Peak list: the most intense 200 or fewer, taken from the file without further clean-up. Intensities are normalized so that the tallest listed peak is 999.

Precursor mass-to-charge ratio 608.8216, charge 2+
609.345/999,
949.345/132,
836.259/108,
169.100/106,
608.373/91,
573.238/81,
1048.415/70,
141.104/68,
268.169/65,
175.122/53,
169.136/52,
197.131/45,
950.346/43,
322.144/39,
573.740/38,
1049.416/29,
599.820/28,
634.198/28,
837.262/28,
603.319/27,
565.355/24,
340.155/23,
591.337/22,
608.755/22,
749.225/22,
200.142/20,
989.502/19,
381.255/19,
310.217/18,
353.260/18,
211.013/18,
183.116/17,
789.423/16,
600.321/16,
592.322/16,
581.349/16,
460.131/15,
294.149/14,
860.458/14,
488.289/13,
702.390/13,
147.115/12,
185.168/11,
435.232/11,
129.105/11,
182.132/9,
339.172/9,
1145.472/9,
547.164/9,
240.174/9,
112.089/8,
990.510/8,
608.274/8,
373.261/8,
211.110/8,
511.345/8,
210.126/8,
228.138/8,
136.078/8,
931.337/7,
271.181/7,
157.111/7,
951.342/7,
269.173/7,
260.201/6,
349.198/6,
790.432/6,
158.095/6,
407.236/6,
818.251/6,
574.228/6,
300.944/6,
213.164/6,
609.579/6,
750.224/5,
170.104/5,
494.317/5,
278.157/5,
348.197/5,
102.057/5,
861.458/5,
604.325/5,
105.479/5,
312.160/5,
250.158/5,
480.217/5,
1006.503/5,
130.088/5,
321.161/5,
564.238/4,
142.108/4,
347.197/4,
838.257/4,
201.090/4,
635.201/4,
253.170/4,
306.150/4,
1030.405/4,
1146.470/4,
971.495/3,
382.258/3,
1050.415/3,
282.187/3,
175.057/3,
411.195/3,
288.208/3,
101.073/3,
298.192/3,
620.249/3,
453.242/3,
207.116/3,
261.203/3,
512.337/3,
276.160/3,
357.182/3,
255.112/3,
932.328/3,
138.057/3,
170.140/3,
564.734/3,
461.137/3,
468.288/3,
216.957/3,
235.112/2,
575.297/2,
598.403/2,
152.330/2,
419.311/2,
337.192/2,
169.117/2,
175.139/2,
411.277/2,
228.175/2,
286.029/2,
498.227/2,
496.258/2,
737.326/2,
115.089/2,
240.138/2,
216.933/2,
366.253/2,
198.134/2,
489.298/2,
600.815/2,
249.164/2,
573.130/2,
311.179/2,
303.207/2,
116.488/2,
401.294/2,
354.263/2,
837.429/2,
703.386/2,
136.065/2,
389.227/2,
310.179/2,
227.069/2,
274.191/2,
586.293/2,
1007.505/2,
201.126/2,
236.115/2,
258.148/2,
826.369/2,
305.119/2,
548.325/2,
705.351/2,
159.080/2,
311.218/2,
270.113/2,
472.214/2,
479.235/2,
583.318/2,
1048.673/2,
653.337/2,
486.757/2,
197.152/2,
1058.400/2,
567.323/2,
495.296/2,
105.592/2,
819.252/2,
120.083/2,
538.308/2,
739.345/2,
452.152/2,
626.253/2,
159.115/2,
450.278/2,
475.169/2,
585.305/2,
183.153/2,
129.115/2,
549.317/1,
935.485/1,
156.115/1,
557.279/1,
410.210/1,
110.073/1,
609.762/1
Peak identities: 175.12 = y1 +R, 274.19 = y2 +V, 373.26 = y3 +V, 488.29 = y4 +D, 603.32 = y5 +N(deam), 702.39 = y6 +V, 789.42 = y7 +S, 860.46 = y8 +A, 989.50 = y9 +E, 228.14 = b2 +QV, 357.18 = b3 +E, 157.11 = y1-H2O, 158.10 = y1-NH3, 585.31 = y5-H2O, 586.29 = y5-NH3, 971.50 = y9-H2O, 210.13 = b2-H2O, 211.11 = b2-NH3, 339.17 = b3-H2O, 340.16 = b3-NH3, 410.21 = b4-H2O, 411.20 = b4-NH3, 498.23 = b5-NH3, 826.37 = b8-H2O, 101.07 = a1, 200.14 = a2, 599.82 = p-H2O++, 102.06 = imm E, 112.09 = imm R-NH3, 129.12 = imm R, 600.32 = p-H2O++ isotope, 604.33 = y5 isotope, 790.43 = y7 isotope, 861.46 = y8 isotope, 990.51 = y9 isotope
Assignment: QVEASVN(deam)DVVR, probability 99%
Modified residues: deamidation on N7; Mass error: +15.7 ppm; Explained intensity: 12%; Backbone bonds with an ion: 9 of 10; Measured neutral mass: 1215.629 Da; Stretches of unproven order: Q1-V2

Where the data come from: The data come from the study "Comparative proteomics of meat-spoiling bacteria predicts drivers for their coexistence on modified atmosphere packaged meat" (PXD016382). Conditions of this sample: material: bacterial cells; medium: meat simulation medium; time: exponential growth phase. Protein cleavage by trypsin. The spectra come from Q Exactive HF-X, and fragmentation was by HCD.